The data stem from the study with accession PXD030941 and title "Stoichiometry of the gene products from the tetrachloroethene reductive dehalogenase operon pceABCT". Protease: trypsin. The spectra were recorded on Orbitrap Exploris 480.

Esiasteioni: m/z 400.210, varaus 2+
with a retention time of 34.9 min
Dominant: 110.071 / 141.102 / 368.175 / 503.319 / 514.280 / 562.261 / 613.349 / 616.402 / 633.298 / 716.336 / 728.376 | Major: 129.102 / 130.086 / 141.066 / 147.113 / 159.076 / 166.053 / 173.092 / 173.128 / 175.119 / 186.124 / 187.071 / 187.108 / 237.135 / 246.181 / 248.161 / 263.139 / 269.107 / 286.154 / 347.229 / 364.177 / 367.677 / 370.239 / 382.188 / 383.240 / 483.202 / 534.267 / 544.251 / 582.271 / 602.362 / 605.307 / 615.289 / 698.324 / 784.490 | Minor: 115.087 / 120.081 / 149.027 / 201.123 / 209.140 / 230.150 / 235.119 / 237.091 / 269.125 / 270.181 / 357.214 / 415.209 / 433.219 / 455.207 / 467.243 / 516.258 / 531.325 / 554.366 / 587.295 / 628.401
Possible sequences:
  ADVMHVK, 99%
Mods: none; Formula: C34H58N10O10S; Calculated mass: 798.4058 Da; Intensity explained: 36%; Cleavages seen: 6 of 6; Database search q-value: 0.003; Order not shown by the fragments: none
Fragment annotation:
- 368.175: int(VMH)
- 728.376: y6
- 613.349: y5
- 514.280: y4
- 110.071: imm H
- 383.240: y3
- 129.102: y1-H2O
- 147.113: y1
- 483.202: int(DVMH)
- 159.076: a2
- 130.086: y1-NH3
- 187.071: b2
- 246.181: y2
- 467.243: int(VMHV)